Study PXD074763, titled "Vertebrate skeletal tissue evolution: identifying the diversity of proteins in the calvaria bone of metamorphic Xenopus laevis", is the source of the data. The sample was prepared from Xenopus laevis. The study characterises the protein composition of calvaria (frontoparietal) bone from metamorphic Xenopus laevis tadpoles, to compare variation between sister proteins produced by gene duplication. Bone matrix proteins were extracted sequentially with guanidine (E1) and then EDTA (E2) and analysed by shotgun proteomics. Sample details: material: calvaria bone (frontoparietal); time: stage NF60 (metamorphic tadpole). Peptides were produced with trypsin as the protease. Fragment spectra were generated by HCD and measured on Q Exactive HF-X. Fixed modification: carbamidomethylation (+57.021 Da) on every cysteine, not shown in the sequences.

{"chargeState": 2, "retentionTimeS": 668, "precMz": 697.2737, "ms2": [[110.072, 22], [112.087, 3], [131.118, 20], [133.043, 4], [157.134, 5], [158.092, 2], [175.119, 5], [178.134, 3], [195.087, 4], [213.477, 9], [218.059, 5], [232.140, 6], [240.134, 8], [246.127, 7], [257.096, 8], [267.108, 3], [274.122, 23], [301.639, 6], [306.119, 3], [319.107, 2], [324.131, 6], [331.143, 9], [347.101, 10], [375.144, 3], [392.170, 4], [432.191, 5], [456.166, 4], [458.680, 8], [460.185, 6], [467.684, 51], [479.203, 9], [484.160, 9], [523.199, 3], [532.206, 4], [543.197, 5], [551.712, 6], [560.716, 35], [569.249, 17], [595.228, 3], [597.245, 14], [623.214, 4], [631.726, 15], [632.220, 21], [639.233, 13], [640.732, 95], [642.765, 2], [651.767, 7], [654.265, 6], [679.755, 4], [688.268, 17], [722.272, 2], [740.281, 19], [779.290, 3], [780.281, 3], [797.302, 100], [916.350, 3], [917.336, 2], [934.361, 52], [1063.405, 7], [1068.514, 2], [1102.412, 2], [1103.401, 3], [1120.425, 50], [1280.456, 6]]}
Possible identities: {"ICGEHGTCSCGR": "99%"}
PTMs: only the fixed ones; Calculated mass: 1392.5333 Da
Marked peaks: 797.30: y7+; 640.73: y11++; 934.36: y8+; 467.68: y8++; 1120.43: y10+; 560.72: y10++; 274.12: b2+; 110.07: imm H; 632.22: y11-NH3++; 740.28: y6+; 688.27: prec-H2O++; 569.25: a5+; 631.73: y11-H2O++; 597.25: b5+; 639.23: y5+; 347.10: int. CGE; 479.20: y4+; 484.16: int. CGEH; 331.14: b3+; 458.68: y8-H2O++; 246.13: a2+; 1063.41: y9+; 1280.46: y11+; 460.19: b4+; 232.14: y2+; 551.71: y10-H2O++; 654.27: b6+; 324.13: int. GEH; 175.12: y1+; 432.19: a4+; 218.06: int. CG; 133.04: imm C(cam); 532.21: y9++; 456.17: int. HGTC; 392.17: y3+; 195.09: int. HG; 779.29: y7-H2O+; 1103.40: y10-NH3+; 523.20: y9-H2O++; 267.11: int. EH; 916.35: y8-H2O+; 780.28: y7-NH3+; 375.14: y3-NH3+; 112.09: imm R-NH3; 306.12: int. GEH-H2O; 917.34: y8-NH3+; 722.27: y6-H2O+; 158.09: y1-NH3+; 319.11: int. GTC; 1102.41: y10-H2O+